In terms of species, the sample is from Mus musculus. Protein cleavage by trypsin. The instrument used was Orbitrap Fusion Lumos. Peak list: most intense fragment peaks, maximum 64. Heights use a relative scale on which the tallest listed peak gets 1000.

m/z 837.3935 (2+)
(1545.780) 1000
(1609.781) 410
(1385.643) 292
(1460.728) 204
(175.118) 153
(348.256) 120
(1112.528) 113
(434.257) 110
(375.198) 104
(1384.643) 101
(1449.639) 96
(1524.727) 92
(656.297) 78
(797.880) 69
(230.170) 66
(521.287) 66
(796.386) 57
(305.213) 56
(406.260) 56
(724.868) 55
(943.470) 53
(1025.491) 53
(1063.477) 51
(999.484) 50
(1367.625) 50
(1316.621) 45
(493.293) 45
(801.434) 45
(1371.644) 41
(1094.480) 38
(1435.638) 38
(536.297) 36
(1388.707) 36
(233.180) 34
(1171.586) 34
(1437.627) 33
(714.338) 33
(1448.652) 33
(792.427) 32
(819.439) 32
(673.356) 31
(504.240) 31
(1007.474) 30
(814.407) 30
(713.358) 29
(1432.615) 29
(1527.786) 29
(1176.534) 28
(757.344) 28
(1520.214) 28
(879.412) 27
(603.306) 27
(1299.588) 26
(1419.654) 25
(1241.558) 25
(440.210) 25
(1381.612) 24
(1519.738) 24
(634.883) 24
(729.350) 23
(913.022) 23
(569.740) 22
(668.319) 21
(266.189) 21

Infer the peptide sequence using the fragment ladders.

The neutral mass is 1672.772 Da for the 2+ precursor at m/z 837.3935.

y series read C-terminus first; origin at water plus a proton (19.018):
y1 175.118: +156.100 = R
y3 375.198: +200.080 = a gap that fits A + E, or C + P (order open)
y4 504.240: +129.042 = E
y5 603.306: +99.066 = V
The whole peptide (MH+) lies 1070.47 above the last y ion, matching a gap of unknown composition

b ions read from the N-terminal end; the starting point is a proton (1.007):
b1 434.257: +433.250 = E with the terminal +304.21
b2 521.287: +87.030 = S
b3 668.319: +147.032 = M(+15.99)
b4 796.386: +128.067 = Q
b ion 1299.588: +503.202 = a gap of unknown composition
From the last b ion to the whole peptide (MH+ - H2O): 356.18 = a gap of unknown composition

Given the precursor mass, the b ion at 796.386 and the y ion at 603.306 break bonds that are 275.10 apart: a gap that fits M(+15.99) + Q (order open)

From these steps alone: (+304.21)-ESM(+15.99)Q<gap 275.10>VE<gap 200.080>R.

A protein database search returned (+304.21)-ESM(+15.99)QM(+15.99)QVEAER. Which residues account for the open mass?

275.10 Da is M(+15.99)Q, whose residues add up to 275.094.
200.080 Da is AE, whose residues add up to 200.080.
The whole peptide comes to 1672.772 Da, against 1672.772 measured.

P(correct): 99%
Assignments: y1 at 175.118; y3 at 375.198; y4 at 504.240; y5 at 603.306; b1 at 434.257; b2 at 521.287; b3 at 668.319; b4 at 796.386; b8 at 1299.588; y6-H2O at 713.358; y6-NH3 at 714.338; y7-CH4SO at 814.407; y10-CH4SO at 1176.534; b5-CH4SO at 879.412; b6-CH4SO at 1007.474; a1 at 406.260; a2 at 493.293; intact tag at 305.213